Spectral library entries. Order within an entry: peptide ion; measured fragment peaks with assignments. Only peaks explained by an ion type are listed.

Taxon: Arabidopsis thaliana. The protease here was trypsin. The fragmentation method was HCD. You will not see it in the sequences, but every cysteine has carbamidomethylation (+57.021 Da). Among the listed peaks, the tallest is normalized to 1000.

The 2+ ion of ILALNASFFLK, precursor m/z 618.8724
• 120.08; 141 = F immonium
• 129.10; 75 = y1-H2O
• 147.11; 100 = y1
• 199.18; 1000 = a2
• 227.18; 746 = b2
• 260.20; 123 = y2
• 298.21; 187 = b3
• 299.17; 81 = int(ALN)
• 382.18; 152 = int(SFF)
• 407.26; 249 = y3
• 554.33; 126 = y4
• 641.37; 141 = y5
• 712.41; 120 = y6
• 826.44; 339 = y7
• 939.53; 242 = y8
• 1010.57; 463 = y9
Confidence in the match: almost certain

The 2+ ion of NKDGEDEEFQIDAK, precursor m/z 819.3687
• 147.11; 478 = y1
• 200.14; 175 = y2-H2O
• 218.15; 1000 = y2
• 226.12; 687 = b2-NH3
• 243.15; 366 = b2
• 245.08; 154 = int(ED)
• 276.14; 283 = int(FQ)
• 302.10; 123 = int(DGE)
• 333.18; 647 = y3
• 340.16; 186 = b3-H2O
• 341.15; 149 = b3-NH3
• 358.17; 350 = b3
• 374.12; 180 = int(EDE)
• 405.18; 116 = int(EFQ)
• 446.26; 463 = y4
• 557.29; 190 = y5-NH3
• 574.32; 231 = y5
• 721.39; 382 = y6
• 762.34; 184 = y13^2
• 850.43; 228 = y7
• 917.35; 282 = b8
• 979.47; 256 = y8
• 1064.42; 233 = b9
• 1094.50; 273 = y9
• 1192.48; 175 = b10
• 1280.56; 567 = y11
• 1395.59; 601 = y12
Confidence in the match: almost certain

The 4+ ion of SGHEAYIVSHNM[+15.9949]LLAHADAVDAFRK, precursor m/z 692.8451
• 264.11; 209 = b3-H2O
• 282.12; 622 = b3
• 411.16; 391 = b4
• 482.20; 266 = b5
• 521.32; 425 = y4
• 565.30; 227 = y10^2
• 598.28; 309 = b11^2
• 636.34; 409 = y5
• 645.26; 431 = b6
• 654.97; 228 = b18^3
• 671.80; 548 = b12^2
• 728.34; 361 = b13^2
• 735.42; 201 = y6
• 758.35; 427 = b7
• 806.45; 493 = y7
• 844.43; 252 = y15^2
• 857.41; 193 = b8
• 921.48; 922 = y8
• 924.47; 224 = y17-CH4SO^2
• 926.43; 175 = b9-H2O
• 956.48; 222 = y17^2
• 974.50; 255 = y9-H2O
• 992.51; 1000 = y9
• 1006.02; 193 = y18^2
• 1129.57; 269 = y10
• 1200.62; 184 = y11
Confidence in the match: almost certain